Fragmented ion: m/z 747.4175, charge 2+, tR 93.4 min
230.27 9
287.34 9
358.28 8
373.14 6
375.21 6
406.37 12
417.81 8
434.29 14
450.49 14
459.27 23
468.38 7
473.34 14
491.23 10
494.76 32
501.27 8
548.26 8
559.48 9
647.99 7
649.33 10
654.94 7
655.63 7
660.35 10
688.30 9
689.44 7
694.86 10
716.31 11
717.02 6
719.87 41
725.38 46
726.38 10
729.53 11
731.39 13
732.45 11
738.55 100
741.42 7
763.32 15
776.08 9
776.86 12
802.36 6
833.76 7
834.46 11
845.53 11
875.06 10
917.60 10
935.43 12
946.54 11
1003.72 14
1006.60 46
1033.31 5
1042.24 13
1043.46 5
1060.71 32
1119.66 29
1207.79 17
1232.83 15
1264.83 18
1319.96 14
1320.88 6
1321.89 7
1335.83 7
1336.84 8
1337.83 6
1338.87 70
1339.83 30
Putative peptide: [+229.1629]-GFGGTNATAILSR, probability 99%
Modifications: a TMT 6/10/11-plex tag on the N-terminus
Chemical formula: C62[13C]4H109N18[15N]O20
Calculated mass: 1492.8201 Da
Precursor mass error: +0.2 ppm
Bonds covered: 12 of 12
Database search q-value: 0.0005
From protein: Highly reducing polyketide synthase sdnO (PAPYR_8743, A0ABQ8UFG9)
Protein positions: 467-479
Organism: Paratrimastix pyriformis
Residues whose order the peaks leave open: none
Assignments: y3 (375.21) | y5 (559.48) | y6 (660.35) | y7 (731.39) | y8 (845.53) | y9 (946.54) | y10 (1003.72) | y11 (1060.71) | y12 (1207.79) | b1 (287.34) | b2 (434.29) | b3 (491.23) | b4 (548.26) | b5 (649.33) | b6 (763.32) | b7 (834.46) | b8 (935.43) | b9 (1006.60) | b10 (1119.66) | b11 (1232.83) | b12 (1319.96) | y3-NH3 (358.28) | b3-H2O (473.34) | b8-H2O (917.60) | a2 (406.37) | precursor-H2O^2 (738.55) | b12+i (1320.88)

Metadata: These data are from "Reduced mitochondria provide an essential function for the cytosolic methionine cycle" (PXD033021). Sampled organism(s): Paratrimastix pyriformis. Peptides were generated by digestion with trypsin. MS instrument: Orbitrap Fusion | fragmentation: CID. Fragment masses are of low resolution, good to about 0.5 m/z.